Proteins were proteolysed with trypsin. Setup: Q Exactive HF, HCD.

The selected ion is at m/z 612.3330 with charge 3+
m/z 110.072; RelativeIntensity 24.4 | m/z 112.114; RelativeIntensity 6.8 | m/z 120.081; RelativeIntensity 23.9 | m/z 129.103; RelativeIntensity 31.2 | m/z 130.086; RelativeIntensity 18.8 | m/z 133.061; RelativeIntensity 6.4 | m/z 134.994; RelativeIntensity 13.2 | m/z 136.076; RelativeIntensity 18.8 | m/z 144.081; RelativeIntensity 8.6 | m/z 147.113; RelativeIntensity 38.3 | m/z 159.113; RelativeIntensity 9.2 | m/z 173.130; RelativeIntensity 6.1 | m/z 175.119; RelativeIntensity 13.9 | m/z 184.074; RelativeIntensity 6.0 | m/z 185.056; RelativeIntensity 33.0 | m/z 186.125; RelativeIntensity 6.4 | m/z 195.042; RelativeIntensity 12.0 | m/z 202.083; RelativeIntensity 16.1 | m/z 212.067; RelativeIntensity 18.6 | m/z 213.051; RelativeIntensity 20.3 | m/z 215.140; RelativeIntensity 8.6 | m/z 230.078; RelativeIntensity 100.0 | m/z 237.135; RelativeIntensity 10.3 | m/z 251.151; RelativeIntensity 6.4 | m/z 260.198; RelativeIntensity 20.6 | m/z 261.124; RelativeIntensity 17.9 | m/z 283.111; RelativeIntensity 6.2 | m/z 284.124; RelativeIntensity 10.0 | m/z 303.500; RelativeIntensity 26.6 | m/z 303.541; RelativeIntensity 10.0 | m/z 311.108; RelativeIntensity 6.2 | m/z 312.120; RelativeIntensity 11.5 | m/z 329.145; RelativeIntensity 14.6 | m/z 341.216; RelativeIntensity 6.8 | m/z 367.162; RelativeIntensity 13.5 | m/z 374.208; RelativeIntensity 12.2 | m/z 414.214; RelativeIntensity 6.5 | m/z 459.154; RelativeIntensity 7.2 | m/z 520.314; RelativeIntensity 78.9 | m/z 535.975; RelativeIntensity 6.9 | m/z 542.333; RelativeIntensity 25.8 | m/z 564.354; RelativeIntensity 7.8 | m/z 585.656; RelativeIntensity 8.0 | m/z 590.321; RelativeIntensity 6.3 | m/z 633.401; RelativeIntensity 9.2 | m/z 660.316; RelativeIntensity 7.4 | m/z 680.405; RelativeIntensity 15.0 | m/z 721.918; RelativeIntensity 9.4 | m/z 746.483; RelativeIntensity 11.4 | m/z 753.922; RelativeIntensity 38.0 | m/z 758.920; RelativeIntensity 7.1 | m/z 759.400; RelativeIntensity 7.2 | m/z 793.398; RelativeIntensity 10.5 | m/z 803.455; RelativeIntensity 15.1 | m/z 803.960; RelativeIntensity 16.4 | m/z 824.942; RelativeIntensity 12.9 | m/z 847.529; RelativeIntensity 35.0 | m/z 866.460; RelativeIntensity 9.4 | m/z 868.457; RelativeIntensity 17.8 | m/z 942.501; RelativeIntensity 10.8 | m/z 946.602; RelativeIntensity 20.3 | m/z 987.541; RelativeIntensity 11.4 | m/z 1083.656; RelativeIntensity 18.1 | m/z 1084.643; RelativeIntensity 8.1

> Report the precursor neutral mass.
Taking the proton mass 1.00728 off the m/z and then multiplying by 3 gives 1833.977 Da.

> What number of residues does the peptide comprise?
15 residues long.

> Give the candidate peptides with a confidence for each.
1) DNVM[Oxidation]YIHVTLIPYIK (prob. 0.99)

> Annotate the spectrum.
  230.078 b2
  520.314 y4
  147.113 y1
  753.922 y12++
  847.529 y7
  129.103 y1-H2O
  542.333 y9++
  110.072 immonium H
  260.198 y2
  946.602 y8
  213.051 b2-NH3
  136.076 immonium Y
  130.086 y1-NH3
  212.067 b2-H2O
  1083.656 y9
  261.124 int(PY)
  803.960 y13++ iso1
  202.083 a2
  803.455 y13++
  680.405 y11++
  329.145 b3
  374.208 int(IPY)
  312.120 b3-NH3
  746.483 y6
  237.135 int(HV)
  633.401 y5
  215.140 int(TL)
  459.154 b4-NH3
  535.975 y13+++
  414.214 int(YIH)
  251.151 int(IH)
  283.111 int(M[Oxidation]Y-CO)
  311.108 int(M[Oxidation]Y)